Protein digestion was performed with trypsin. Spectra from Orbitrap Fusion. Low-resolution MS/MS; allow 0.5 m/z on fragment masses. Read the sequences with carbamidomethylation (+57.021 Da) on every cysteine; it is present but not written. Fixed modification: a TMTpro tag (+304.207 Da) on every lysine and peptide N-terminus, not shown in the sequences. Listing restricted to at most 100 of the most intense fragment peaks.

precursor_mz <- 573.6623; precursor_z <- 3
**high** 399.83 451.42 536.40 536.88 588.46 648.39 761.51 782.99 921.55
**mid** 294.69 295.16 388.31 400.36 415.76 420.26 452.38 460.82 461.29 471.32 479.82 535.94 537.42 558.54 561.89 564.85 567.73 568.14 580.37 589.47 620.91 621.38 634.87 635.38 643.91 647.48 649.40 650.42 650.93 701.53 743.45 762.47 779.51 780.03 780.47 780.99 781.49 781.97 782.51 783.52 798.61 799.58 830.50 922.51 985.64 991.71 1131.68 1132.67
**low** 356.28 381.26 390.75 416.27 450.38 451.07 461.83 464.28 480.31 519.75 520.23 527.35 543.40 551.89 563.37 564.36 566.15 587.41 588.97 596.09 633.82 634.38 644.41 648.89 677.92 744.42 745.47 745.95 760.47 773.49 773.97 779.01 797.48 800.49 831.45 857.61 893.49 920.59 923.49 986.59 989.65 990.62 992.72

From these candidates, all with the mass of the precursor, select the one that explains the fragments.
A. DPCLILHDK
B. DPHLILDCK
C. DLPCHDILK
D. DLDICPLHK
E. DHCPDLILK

Pick D, DLDICPLHK.

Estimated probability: 99%
Explained peaks:
y1: 451.42
y2: 588.46
y3: 701.53
y4: 798.61
y4 2+: 399.83
y5 2+: 479.82
y6 2+: 536.40
b1: 420.26
b3: 648.39
b4: 761.51
b4 2+: 381.26
b5: 921.55
b5 2+: 461.29
b7: 1131.68
b8 2+: 634.87
b4-H2O: 743.45
precursor-H2O 3+: 567.73
y1 13C: 452.38
b4-H2O 13C: 744.42
b4 13C: 762.47
y4 13C: 799.58
b5 13C: 922.51
b7 13C: 1132.67